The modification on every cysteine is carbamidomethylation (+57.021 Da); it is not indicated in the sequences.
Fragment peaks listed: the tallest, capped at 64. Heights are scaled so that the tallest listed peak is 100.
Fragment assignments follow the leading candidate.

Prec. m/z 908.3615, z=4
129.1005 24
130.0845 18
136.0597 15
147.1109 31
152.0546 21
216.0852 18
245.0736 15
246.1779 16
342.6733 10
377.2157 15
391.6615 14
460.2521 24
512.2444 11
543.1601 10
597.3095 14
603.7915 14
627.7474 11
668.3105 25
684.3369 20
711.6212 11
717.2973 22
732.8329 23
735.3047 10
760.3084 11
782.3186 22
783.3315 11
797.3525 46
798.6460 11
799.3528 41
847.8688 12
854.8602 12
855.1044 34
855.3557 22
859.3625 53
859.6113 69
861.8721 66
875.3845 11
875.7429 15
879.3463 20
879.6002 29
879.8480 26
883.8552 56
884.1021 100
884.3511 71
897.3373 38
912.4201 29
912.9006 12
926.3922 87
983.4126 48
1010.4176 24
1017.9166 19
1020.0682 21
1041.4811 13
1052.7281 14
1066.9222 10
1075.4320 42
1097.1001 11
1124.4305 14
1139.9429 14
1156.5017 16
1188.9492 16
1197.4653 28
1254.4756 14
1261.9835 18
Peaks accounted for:
147.11 y1
246.18 y2
377.22 y3
782.32 y6
391.66 y6++
897.34 y7
1010.42 y8
1254.48 y10
627.75 y10++
603.79 b9++
668.31 b10++
732.83 b11++
797.35 b12++
861.87 b13++
926.39 b14++
983.41 b15++
1066.92 b16++
711.62 b16+++
1124.43 b17++
1188.95 b18++
129.10 y1-H2O
130.08 y1-NH3
460.25 y4-H3PO4
597.31 y5-H3PO4
684.34 y6-H3PO4
342.67 y6-H3PO4++
799.35 y7-H3PO4
1041.48 y9-H3PO4
1156.50 y10-H3PO4
1017.92 b16-H3PO4++
1075.43 b17-H3PO4++
1139.94 b18-H3PO4++
1197.47 b19-H3PO4++
1261.98 b20-H3PO4++
883.86 p-H3PO4++++
245.07 int. DE
783.33 y6 13C
884.10 p-H3PO4++++ 13C
884.35 p-H3PO4++++ 13C2
Possible peptides:
- RHEEQQRELEEEEENS(ph)DEDELDSHT(ph)MVK (85%)
- RHEEQQRELEEEEENS(ph)DEDELDS(ph)HTMVK (15%)
The peaks do not settle the modification site.
Molecular formula: C138H218N42O67P2S
Calculated monoisotopic mass: 3629.4138 Da
Mass error: +0.8 ppm
Explained intensity: 68%
Backbone bonds with an ion: 16 of 27
Order taken from the database: R1-L9, D19-E20, S23-T25

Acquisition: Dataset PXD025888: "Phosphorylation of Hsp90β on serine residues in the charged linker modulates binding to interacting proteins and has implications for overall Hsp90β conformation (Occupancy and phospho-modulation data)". Species of origin: Homo sapiens. The measurements were made on Orbitrap Fusion.